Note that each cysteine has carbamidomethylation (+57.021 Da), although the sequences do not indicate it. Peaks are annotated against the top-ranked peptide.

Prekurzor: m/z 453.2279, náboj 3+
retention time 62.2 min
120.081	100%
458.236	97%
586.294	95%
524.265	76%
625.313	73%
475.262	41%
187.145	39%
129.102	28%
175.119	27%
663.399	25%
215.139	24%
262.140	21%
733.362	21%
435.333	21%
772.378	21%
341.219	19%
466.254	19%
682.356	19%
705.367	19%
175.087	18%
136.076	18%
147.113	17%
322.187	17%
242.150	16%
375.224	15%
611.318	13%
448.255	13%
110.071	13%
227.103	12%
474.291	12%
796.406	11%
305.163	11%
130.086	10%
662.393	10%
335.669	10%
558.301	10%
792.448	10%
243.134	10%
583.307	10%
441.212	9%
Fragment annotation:
  120.081 b2-NH3++
  175.119 y1
  305.163 y2-NH3
  322.187 y2
  441.212 b4-NH3
  458.236 b4
  524.265 y4
  558.301 a5
  586.294 b5
  625.313 y5
  705.367 a6
  733.362 b6
  772.378 y6
Proposed peptides: {"RVSDQFTAMFR": "99%"}
Modifications: none
Elemental formula: C59H92N18O17S
Protein: Tubulin beta chain (P10878)
Protein's organism: Toxoplasma gondii

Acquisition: The origin of the sample is Toxoplasma gondii ME49. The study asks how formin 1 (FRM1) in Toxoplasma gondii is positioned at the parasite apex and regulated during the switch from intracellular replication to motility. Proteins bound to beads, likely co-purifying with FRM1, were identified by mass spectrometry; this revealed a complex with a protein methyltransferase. The sample: strain: ME49; extract: in-gel tryptic digest. The enzyme used for digestion was trypsin. Measured on Orbitrap Eclipse.